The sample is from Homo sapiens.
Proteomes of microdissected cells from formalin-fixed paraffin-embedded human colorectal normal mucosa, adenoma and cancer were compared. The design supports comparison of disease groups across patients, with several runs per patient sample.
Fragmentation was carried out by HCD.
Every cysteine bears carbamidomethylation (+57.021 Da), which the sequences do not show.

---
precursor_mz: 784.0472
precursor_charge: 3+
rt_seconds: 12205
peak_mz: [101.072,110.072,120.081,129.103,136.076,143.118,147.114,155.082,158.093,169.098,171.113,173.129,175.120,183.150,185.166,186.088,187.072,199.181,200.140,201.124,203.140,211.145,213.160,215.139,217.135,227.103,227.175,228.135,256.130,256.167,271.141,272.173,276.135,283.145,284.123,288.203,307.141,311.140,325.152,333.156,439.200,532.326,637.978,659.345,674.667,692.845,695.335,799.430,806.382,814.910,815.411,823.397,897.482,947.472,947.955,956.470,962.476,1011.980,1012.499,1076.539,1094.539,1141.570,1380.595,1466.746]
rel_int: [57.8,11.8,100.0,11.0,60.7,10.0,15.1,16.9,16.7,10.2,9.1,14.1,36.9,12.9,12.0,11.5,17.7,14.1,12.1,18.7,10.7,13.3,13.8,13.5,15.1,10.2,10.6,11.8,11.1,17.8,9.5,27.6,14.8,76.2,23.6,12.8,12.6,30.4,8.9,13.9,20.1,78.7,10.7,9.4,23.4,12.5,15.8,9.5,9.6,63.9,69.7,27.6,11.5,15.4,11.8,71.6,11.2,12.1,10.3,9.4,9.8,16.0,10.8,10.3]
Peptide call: YFQPGEPFGSVEDDHIPFLR (strong)
Modified residues: none
Calculated monoisotopic mass: 2349.1066 Da
Precursor error: +5.6 ppm
Share of listed intensity explained: 65%
Protein's organism: Homo sapiens
Observed mass: 2349.120 Da
Order taken from the database: Y1-F2, P4-E6, P7-F8, G9-V11, E12-I16, P17-F18
Labelled peaks:
175.120 y1
288.203 y2
532.326 y4
1141.570 y9
692.845 y12^2
814.910 y14^2
956.470 y17^2
637.978 y17^3
311.140 b2
439.200 b3
158.093 y1-17
947.472 y17-18^2
947.955 y17-17^2
1011.980 y18-17^2
283.145 a2
155.082 int. PG
183.150 int. IP-28
187.072 int. GE
211.145 int. IP
227.103 int. EP
276.135 int. FQ
284.123 int. PGE
101.072 Q immonium
110.072 H immonium
120.081 F immonium
136.076 Y immonium
815.411 y14^2 iso1